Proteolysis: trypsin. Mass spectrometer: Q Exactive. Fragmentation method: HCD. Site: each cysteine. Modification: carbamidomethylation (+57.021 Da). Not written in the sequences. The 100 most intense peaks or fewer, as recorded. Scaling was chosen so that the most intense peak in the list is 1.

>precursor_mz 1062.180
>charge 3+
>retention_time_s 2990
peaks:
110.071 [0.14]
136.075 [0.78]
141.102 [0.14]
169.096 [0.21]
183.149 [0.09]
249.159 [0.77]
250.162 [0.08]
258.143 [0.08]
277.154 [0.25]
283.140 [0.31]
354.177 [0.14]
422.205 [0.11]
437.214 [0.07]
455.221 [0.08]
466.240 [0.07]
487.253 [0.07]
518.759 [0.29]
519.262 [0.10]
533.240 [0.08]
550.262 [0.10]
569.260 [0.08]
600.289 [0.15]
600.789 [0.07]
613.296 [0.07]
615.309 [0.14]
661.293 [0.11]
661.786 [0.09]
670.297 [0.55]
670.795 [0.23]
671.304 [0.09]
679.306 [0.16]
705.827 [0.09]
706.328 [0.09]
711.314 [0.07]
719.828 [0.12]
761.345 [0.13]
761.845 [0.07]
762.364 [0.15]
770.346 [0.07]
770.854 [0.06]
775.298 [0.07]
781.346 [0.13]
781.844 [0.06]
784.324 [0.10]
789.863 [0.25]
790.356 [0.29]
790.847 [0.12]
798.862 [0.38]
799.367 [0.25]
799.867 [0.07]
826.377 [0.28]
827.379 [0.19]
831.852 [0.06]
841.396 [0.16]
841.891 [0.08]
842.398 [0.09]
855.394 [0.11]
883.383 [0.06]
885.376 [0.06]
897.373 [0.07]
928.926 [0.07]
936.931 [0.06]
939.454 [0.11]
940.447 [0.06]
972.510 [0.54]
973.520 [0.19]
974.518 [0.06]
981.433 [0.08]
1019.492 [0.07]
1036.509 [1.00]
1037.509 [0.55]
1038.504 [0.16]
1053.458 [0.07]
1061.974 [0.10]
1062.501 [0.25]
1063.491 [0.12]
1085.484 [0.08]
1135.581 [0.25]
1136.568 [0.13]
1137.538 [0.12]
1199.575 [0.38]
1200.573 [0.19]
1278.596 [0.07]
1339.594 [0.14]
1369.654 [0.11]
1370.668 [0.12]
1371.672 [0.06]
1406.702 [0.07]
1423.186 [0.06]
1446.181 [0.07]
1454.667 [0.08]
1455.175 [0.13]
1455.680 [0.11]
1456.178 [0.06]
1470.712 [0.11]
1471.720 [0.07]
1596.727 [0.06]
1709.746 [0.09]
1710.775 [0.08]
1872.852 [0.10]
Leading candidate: LYPANATTNSSHGVSDVTGIYPLFEQM(+15.99)QK
Match probability: 0.90
PTMs: oxidation on M27 | Matched intensity: 59% | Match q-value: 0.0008 | Residues the ladder does not order: L1-Y2, P3-V17, T18-G19, M27-K29
Assigned peaks:
y3 422.205
y4 550.262
y5 679.306
y6 826.377
y7 939.454
y8 1036.509
y8²⁺ 518.759
y9 1199.575
y9²⁺ 600.289
y12 1470.712
y27²⁺ 1454.667
b2 277.154
b19 1872.852
b19²⁺ 936.931
y2-NH3 258.143
y4-NH3 533.240
y5-CH4SO 615.309
y5-H2O 661.293
y8-CH4SO 972.510
y8-NH3 1019.492
y9-CH4SO 1135.581
y27-NH3²⁺ 1446.181
b6-NH3 613.296
a2 249.159
int PA-CO 141.102
int PA 169.096
int PAN 283.140
int PANA 354.177
int PANAT 455.221
int PLFE 487.253
imm H 110.071
imm Y 136.075
a2+i 250.162
y8²⁺+i 519.262
y9²⁺+i 600.789
y6+i 827.379
y8-CH4SO+i 973.520
y8-CH4SO+2i 974.518
y8+i 1037.509
y8+2i 1038.504
y9+i 1200.573
y27²⁺+i 1455.175
y27²⁺+2i 1455.680
y27²⁺+3i 1456.178
y12+i 1471.720